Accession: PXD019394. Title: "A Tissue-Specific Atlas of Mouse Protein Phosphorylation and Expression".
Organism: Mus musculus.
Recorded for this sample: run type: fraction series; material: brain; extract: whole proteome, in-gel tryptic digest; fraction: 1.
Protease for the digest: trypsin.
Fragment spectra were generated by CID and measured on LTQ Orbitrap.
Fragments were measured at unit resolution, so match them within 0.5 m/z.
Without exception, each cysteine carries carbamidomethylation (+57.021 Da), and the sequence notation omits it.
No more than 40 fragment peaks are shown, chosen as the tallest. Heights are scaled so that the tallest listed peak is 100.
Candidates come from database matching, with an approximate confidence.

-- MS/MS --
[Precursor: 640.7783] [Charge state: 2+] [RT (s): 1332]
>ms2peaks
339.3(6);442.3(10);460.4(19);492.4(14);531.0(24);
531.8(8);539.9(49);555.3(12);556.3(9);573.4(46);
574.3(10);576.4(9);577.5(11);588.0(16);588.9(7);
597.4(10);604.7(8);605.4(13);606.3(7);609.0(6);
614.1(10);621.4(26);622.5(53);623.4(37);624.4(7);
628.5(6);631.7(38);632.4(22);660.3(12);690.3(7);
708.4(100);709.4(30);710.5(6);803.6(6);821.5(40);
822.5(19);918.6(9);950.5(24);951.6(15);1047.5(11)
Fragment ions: 492.4 (y4); 621.4 (y5 +E); 708.4 (y6 +S); 821.5 (y7 +L); 950.5 (y8 +E); 539.9 (y9^2+ +Q); 597.4 (y10^2+ +D); 460.4 (b4); 573.4 (b5 +L); 660.3 (b6 +S); 918.6 (b8 +EE); 1047.5 (b9 +E); 690.3 (y6-H2O); 803.6 (y7-H2O); 442.3 (b4-H2O); 555.3 (b5-H2O); 631.7 (p-H2O^2+); 574.3 (b5 isotope); 709.4 (y6 isotope); 822.5 (y7 isotope); 951.6 (y8 isotope)
Match: SDQELSEEESK (confidence 99%)
Matched intensity: 66%
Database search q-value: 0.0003
Source protein: Sacsin (Sacs, Q9JLC8)
Residues: 1345-1355
Organism: Mus musculus
Order taken from the database: S10-K11